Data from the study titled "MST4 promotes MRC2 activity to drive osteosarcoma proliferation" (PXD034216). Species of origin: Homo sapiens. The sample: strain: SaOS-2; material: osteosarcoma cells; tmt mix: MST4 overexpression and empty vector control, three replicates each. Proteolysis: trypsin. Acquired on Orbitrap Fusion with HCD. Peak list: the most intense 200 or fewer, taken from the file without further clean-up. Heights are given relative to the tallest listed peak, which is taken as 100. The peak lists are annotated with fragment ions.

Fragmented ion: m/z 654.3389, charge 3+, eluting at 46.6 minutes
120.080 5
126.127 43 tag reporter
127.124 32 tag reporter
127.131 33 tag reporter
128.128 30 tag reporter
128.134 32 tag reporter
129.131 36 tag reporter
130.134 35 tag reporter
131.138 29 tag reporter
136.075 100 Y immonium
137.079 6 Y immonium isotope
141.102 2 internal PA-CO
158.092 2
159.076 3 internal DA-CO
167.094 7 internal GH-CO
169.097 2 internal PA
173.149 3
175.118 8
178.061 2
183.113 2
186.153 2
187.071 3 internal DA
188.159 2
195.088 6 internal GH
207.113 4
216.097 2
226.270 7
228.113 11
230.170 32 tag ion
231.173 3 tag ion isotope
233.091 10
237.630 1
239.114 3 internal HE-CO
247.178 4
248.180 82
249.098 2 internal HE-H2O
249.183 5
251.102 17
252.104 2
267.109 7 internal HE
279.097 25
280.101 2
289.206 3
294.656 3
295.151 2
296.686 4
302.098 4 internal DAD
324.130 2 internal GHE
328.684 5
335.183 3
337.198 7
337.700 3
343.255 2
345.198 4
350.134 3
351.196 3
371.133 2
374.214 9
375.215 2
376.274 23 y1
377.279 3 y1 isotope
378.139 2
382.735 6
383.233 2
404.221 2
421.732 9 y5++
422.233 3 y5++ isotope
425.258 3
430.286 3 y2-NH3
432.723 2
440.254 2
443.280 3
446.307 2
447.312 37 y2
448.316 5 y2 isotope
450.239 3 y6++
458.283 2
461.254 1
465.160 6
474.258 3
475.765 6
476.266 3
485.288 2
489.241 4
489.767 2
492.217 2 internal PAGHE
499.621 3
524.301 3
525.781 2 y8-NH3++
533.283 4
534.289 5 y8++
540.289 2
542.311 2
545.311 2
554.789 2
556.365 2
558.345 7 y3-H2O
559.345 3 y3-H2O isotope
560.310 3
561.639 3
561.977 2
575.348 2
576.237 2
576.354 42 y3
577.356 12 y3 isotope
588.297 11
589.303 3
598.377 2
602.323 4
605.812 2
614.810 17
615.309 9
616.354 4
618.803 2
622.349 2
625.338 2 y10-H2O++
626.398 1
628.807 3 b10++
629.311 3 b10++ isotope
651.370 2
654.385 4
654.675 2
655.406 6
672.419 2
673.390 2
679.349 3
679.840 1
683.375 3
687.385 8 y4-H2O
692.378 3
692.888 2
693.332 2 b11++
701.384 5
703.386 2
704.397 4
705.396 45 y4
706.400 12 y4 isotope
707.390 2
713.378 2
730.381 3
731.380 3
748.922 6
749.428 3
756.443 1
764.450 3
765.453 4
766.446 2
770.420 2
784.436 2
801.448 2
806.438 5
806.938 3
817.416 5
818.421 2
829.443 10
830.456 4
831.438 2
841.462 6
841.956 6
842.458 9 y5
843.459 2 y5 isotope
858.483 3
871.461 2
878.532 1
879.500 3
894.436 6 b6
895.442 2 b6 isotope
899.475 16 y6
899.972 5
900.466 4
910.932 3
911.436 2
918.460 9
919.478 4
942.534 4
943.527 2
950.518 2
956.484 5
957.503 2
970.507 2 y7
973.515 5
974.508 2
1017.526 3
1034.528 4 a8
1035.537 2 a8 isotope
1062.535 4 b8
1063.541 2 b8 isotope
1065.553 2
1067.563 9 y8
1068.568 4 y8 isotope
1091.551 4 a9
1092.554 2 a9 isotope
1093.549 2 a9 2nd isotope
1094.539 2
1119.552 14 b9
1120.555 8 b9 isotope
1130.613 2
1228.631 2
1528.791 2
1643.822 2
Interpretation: (+229.16)-YDADLSPAGHEEAK(+229.16)
Confidence: firm
Other contenders: none found
Modifications: a TMT 6/10/11-plex tag on the N-terminus and a TMT 6/10/11-plex tag on K14 | Share of listed intensity explained: 57% | Backbone bonds with an ion: 8 of 13 | Cleavage: one end was not made by the enzyme